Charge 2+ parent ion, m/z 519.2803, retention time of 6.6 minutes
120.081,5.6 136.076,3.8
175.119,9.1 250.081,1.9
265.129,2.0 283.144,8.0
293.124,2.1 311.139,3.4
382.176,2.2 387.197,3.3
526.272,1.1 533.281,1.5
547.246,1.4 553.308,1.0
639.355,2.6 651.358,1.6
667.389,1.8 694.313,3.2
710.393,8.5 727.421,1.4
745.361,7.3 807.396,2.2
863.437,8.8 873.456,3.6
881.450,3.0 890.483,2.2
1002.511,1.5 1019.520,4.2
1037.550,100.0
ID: FYALRPDR, probability 99%
Modifications: none | Formula: C48H72N14O12 | Precursor mass error: +0.6 ppm | Matched intensity: 83% | Bonds covered: 5 of 7 | Precursor neutral mass: 1036.546 Da | Residues whose order the peaks leave open: L4-R5, P6-D7
Identified fragments:
120.081,5.6[imm. F] 136.076,3.8[imm. Y]
175.119,9.1[y1] 250.081,1.9[?]
265.129,2.0[?] 283.144,8.0[a2]
293.124,2.1[?] 311.139,3.4[b2]
382.176,2.2[b3] 387.197,3.3[y3]
526.272,1.1[y4-NH3] 533.281,1.5[?]
547.246,1.4[?] 553.308,1.0[?]
639.355,2.6[y5-NH3] 651.358,1.6[b5]
667.389,1.8[?] 694.313,3.2[?]
710.393,8.5[y6-NH3] 727.421,1.4[y6]
745.361,7.3[?] 807.396,2.2[?]
863.437,8.8[b7] 873.456,3.6[y7-NH3]
881.450,3.0[?] 890.483,2.2[y7]
1002.511,1.5[?] 1019.520,4.2[?]
1037.550,100.0[parent]

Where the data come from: The peptides result from digestion with trypsin. The spectra were recorded on Orbitrap Fusion Lumos.